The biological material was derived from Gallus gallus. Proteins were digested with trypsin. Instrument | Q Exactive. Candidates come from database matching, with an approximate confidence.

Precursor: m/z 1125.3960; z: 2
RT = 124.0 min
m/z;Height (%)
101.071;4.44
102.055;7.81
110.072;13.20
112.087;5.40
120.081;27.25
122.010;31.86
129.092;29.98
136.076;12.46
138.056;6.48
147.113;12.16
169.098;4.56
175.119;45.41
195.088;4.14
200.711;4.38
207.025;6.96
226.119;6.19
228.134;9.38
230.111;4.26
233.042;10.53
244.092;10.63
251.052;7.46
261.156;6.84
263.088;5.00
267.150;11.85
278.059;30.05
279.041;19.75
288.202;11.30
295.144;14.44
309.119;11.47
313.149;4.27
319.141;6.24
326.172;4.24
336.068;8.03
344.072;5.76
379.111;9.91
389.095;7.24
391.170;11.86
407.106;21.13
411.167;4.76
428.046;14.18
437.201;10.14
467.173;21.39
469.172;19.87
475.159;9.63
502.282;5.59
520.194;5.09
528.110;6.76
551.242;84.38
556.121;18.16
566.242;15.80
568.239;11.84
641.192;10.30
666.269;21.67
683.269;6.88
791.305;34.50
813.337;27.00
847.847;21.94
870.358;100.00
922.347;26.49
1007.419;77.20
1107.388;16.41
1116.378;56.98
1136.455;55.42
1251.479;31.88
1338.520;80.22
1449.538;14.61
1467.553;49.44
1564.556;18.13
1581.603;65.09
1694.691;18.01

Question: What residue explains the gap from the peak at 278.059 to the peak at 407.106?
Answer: A residue mass of 129.043, that of glutamate (E), matches the observed gap of 129.047.

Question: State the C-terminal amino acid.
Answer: R (arginine).

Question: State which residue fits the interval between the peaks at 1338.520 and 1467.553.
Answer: The gap equals 129.033 and corresponds to glutamate (E), which has a residue mass of 129.043.

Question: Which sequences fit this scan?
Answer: AGC(+45.99)EC(+45.99)LNESDEHGFDNC(+45.99)LR (firm)

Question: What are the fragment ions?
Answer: y7 at 870.358; y4 at 551.242; y11 at 1338.520; y8 at 1007.419; y13 at 1581.603; y9 at 1136.455; y12 at 1467.553; y1 at 175.119; y13 2+ at 791.305; y10 at 1251.479; b3 at 278.059; immonium F at 120.081; y6 at 813.337; y15 2+ at 922.347; y14 2+ at 847.847; y5 at 666.269; b4 at 407.106; y14 at 1694.691; y12-H2O at 1449.538; int C(+45.99)EC(+45.99) at 428.046; immonium H at 110.072; y2 at 288.202; int NE at 244.092; y3 at 437.201; a4 at 379.111; int LN at 228.134; int GC(+45.99)E at 336.068; immonium E at 102.055; b4-H2O at 389.095; int GC(+45.99) at 207.025; immonium R-NH3 at 112.087; int C(+45.99)L at 263.088; a2 at 101.071; int HG at 195.088

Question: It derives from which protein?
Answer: Thioredoxin-like protein 1 (TXNL1, A0A8V0Y035), residues 133 to 151 (shared; other genes: 1).

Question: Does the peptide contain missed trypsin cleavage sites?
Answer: None present.

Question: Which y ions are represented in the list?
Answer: y1, y2, y3, y4, y5, y6, y7, y8, y9, y10, y11, y12, y13, y14 and y15.

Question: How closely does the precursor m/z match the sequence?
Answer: Theoretical m/z = 1125.3960, thus error = 0.0 ppm.